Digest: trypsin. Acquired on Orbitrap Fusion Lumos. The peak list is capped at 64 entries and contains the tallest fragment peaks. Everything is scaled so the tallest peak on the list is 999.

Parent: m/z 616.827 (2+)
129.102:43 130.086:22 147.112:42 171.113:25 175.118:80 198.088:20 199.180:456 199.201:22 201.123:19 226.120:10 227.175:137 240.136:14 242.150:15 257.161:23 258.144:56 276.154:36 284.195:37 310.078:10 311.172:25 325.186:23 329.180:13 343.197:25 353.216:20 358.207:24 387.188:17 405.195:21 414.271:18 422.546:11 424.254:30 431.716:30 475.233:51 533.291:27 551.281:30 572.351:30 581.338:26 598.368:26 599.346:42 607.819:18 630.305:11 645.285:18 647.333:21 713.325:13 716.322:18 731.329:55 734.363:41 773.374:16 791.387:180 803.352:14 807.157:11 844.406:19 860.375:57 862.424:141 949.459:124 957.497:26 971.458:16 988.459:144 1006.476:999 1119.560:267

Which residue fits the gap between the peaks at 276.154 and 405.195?
Delta = 129.041; match: glutamate (E) (residue mass 129.043).

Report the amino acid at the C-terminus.
K = lysine.

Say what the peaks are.
129.102 is y1-H2O+ | 130.086 is y1-NH3+ | 147.112 is y1+ | 171.113 is int. LG | 199.180 is a2+ | 227.175 is b2+ | 258.144 is y2-H2O+ | 276.154 is y2+ | 284.195 is b3+ | 329.180 is int. LGSA | 353.216 is b4-H2O+ | 387.188 is y3-H2O+ | 405.195 is y3+ | 424.254 is b5-H2O+ | 431.716 is y8++ | 475.233 is y9++ | 533.291 is y4+ | 551.281 is y11-H2O++ | 607.819 is prec-H2O++ | 630.305 is y5-NH3+ | 647.333 is y5+ | 734.363 is y6+ | 773.374 is y7-H2O+ | 791.387 is y7+ | 844.406 is y8-H2O+ | 862.424 is y8+ | 949.459 is y9+ | 957.497 is b10+ | 988.459 is y10-H2O+ | 1006.476 is y10+ | 1119.560 is y11+

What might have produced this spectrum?
LLGSAGSNKEEK (prob. 0.99)

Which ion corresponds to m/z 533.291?
The ion observed at m/z 533.291 is y4+. It represents the last 4 residues (KEEK), charge 1+.

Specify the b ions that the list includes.
b2, b3 and b10.